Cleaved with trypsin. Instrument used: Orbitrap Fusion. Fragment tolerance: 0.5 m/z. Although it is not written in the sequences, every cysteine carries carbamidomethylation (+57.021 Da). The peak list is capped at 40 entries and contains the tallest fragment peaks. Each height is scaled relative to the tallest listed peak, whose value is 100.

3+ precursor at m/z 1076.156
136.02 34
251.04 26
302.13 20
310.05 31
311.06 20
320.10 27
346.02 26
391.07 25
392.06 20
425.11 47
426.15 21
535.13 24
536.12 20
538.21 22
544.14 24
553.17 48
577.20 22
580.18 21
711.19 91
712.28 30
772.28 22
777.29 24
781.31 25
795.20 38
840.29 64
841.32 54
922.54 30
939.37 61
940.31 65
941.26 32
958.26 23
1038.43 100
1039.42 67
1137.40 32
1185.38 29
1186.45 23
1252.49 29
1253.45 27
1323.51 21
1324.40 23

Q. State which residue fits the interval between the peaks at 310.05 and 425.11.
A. Observed 115.06, residue mass 115.03, matched to aspartate (D).

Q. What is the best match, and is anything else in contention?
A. YSLTDSQYSGTYFATM[+15.9949]AADVVVESAQDYK
Estimated probability: 0.99
Next best: none found

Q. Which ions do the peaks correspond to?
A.
310.05	y(2) +YK
425.11	y(3) +D
553.17	y(4) +Q
711.19	y(6) +SA
840.29	y(7) +E
939.37	y(8) +V
1038.43	y(9) +V
1137.40	y(10) +V
1252.49	y(11) +D
1323.51	y(12) +A
1324.40	y(24)^2+
251.04	b(2) +YS
580.18	b(5) +LTD
795.20	b(7) +SQ
958.26	b(8) +Y
535.13	y(4)-H2O
346.02	b(3)-H2O
777.29	b(7)-H2O
940.31	b(8)-H2O
1185.38	b(11)-H2O
136.02	imm Y
712.28	y(6) iso1
941.26	b(8)-H2O iso1
1039.42	y(9) iso1
1186.45	b(11)-H2O iso1
1253.45	y(11) iso1

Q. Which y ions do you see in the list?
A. y2, y3, y4, y6, y7, y8, y9, y10, y11, y12 and y24.

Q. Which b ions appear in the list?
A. b2, b5, b7 and b8.

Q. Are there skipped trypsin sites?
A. Zero missed sites.